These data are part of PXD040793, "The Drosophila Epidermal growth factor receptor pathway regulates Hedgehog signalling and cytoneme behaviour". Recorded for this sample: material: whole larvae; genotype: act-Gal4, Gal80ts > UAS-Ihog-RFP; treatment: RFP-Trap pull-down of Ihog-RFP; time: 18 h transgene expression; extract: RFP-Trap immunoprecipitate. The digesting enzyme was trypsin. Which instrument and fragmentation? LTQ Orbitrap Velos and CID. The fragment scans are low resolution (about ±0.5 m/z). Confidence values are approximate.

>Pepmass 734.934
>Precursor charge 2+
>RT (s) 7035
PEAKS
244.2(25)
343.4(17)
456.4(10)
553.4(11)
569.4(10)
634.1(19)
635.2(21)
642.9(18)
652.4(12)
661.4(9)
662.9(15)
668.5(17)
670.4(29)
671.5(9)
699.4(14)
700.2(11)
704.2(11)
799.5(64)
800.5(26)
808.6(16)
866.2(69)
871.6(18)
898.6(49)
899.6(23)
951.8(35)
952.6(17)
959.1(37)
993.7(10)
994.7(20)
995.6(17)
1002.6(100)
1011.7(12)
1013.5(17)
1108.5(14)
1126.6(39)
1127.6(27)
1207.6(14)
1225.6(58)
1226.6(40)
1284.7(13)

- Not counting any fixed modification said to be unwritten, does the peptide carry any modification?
  No modifications to list.

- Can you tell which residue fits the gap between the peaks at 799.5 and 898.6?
  The difference is 99.1, which corresponds to valine (V), residue mass 99.1.

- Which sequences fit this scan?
  ALTGDLVETLIVPK
Confidence in the match: almost certain, 99%
Other possibilities: none found

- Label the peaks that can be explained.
  * 244.2 = y_2
* 456.4 = y_4
* 569.4 = y_5
* 799.5 = y_7
* 898.6 = y_8
* 1011.7 = y_9
* 1284.7 = y_12
* 642.9 = y_12++
* 699.4 = y_13++
* 1013.5 = b_10
* 1225.6 = b_12
* 993.7 = y_9-H2O
* 994.7 = y_9-NH3
* 634.1 = y_12-H2O++
* 553.4 = b_6-H2O
* 652.4 = b_7-H2O
* 1207.6 = b_12-H2O
* 343.4 = y_3 or b_4
* 670.4 = y_6 or b_7
* 1108.5 = b_11-H2O or y_10-H2O
* 1126.6 = y_10 or b_11
* 800.5 = y_7 iso1
* 899.6 = y_8 iso1
* 1226.6 = b_12 iso1